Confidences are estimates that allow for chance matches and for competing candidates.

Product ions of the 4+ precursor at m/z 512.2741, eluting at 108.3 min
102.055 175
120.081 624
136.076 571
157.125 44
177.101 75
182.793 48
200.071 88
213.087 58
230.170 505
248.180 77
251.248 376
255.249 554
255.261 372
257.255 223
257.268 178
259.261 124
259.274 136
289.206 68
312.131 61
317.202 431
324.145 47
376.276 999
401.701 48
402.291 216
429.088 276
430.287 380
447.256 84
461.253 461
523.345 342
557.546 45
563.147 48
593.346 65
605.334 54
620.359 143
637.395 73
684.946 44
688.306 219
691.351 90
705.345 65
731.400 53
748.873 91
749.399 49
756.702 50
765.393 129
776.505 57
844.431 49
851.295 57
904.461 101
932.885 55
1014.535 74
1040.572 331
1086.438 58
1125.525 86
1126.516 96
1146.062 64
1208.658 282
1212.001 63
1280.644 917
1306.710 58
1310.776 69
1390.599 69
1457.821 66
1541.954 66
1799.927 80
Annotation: 376.276: y1 +K(+229.16), 523.345: y2 +F, 637.395: y3 +N, 317.202: b1 +(+229.16)-S, 430.287: b2 +I, 593.346: b3 +Y, 765.393: b5 +GD, 461.253: b6++ +R, 1280.644: b9 +FPD, 705.345: b10++ +E, 620.359: y3-NH3, 749.399: y4-NH3, 904.461: b6-NH3, 289.206: a1, 402.291: a2, 213.087: int PD, 102.055: immonium E, 120.081: immonium F, 136.076: immonium Y, 230.170: whole tag
Peptide: (+229.16)-SIYGDRFPDENFK(+229.16) [near certain, 99%]
Elemental formula: C88[13C]8H142N20[15N]2O27 | Calculated monoisotopic mass: 2045.0624 Da | Mass error: +2.4 ppm | Explained intensity: 55% | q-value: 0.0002 | Taxon: Cyprinodon variegatus | Neutral mass: 2045.067 Da | Residues whose order the peaks leave open: G4-D5, F7-D9

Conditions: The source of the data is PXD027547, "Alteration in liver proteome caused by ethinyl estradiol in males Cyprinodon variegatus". Species: Cyprinodon variegatus. Sample conditions: run type: fraction series; material: liver; sex: male; TMT mix: 5 ethinyl estradiol 100 ng/L pools and 5 solvent control (DMSO) pools; time: 7 days exposure. The enzyme used for digestion was trypsin. Instrument of acquisition: LTQ Orbitrap Elite.